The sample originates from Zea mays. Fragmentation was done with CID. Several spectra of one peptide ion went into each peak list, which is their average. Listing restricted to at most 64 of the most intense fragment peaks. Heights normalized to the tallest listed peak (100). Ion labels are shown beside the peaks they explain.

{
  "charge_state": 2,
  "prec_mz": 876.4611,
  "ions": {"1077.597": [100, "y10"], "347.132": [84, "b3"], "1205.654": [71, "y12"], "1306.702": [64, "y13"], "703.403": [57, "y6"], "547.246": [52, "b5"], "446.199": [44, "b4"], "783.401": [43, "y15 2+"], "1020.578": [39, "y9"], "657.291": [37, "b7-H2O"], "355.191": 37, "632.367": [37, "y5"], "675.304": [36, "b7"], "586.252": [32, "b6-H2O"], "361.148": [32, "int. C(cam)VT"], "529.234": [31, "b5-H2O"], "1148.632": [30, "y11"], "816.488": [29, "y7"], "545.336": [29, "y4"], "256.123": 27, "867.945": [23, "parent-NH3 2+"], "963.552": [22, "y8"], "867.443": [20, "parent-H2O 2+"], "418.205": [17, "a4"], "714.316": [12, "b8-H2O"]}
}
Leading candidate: SVC(cam)VTGAGGFIASWLVK 99%
Modifications: carbamidomethylation on C3 | Chemical formula: C80H126N20O22S | Theoretical neutral mass: 1750.9076 Da | Share of listed intensity explained: 94% | Bond coverage: 12 of 16 | Stretches of unproven order: S1-V2, W14-K17